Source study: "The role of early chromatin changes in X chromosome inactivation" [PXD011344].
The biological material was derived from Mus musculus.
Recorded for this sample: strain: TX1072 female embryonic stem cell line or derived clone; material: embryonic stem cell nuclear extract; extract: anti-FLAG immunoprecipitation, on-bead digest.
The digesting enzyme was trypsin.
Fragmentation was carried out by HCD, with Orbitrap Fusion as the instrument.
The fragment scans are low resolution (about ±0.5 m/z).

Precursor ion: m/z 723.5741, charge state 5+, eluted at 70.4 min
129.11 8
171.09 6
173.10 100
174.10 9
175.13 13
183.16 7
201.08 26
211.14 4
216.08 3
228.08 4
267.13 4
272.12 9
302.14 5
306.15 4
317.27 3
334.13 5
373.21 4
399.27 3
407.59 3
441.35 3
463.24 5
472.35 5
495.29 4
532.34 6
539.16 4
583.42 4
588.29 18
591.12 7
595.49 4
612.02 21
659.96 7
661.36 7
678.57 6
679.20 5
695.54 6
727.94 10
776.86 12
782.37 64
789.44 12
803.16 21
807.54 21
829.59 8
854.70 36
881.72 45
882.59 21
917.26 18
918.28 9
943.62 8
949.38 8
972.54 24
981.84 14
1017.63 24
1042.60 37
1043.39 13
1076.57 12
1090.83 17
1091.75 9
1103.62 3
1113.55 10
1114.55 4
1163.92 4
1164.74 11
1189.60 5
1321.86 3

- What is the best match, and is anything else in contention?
  SITSTPLSGKESVFFAEAPFKAEISSIQENKDR (prob. 99%)

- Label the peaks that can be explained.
  175.13 y1, 532.34 y4, 661.36 y5, 789.44 y6, 495.29 y8^2, 1076.57 y9, 1189.60 y10, 659.96 y11^2, 695.54 y12^2, 917.26 y16^2, 612.02 y16^3, 981.84 y17^2, 1090.83 y19^2, 1321.86 y23^2, 1042.60 y28^3, 201.08 b2, 302.14 b3, 972.54 b10, 1113.55 b21^2, 272.12 y2-18, 183.16 b2-18, 782.37 b15-18^2, 173.10 a2, 881.72 y23^3 or y15^2

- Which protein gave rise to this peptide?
  Ankycorbin (Rai14, Q9EP71), residues 293 to 325.

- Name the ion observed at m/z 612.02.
  Ion y16^3 is the peak at m/z 612.02: the last 16 residues (APFKAEISSIQENKDR), charge 3+.

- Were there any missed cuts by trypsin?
  3 skipped, after K10, K21 and K31.